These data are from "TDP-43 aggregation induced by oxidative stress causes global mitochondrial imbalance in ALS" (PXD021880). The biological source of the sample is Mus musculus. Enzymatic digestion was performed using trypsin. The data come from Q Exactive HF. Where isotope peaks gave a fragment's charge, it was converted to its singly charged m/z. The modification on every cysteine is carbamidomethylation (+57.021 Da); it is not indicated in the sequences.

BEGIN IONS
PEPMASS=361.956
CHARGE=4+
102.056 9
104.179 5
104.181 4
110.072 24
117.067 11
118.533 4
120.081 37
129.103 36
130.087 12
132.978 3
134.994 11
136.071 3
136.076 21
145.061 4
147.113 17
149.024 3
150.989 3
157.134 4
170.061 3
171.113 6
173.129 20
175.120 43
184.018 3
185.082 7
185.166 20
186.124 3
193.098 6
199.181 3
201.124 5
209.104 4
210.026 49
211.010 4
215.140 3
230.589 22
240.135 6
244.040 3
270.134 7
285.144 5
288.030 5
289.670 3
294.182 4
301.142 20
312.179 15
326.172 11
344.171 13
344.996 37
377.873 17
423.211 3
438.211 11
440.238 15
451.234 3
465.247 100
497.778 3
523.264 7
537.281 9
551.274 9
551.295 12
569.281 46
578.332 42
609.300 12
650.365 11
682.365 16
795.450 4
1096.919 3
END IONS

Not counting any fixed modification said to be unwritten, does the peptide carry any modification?
Nope.

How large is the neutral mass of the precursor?
1443.795 Da, from (m/z − 1.00728) × 4.

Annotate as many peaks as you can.
569.281 y4 | 175.120 y1 | 110.072 Imm-H | 185.166 a2 | 377.873 y9^3+ | 682.365 y5 | 312.179 y2 | 440.238 y3 | 438.211 internal-THAQ | 650.365 b6 | 102.056 Imm-E | 551.274 y4-18 | 285.144 y4^2+ | 795.450 y6 | 497.778 y8^2+ | 423.211 y3-17

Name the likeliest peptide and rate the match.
{"IVTHAQLLEQHR": "almost certain"}

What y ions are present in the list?
y1, y2, y3, y4, y5, y6, y8 and y9.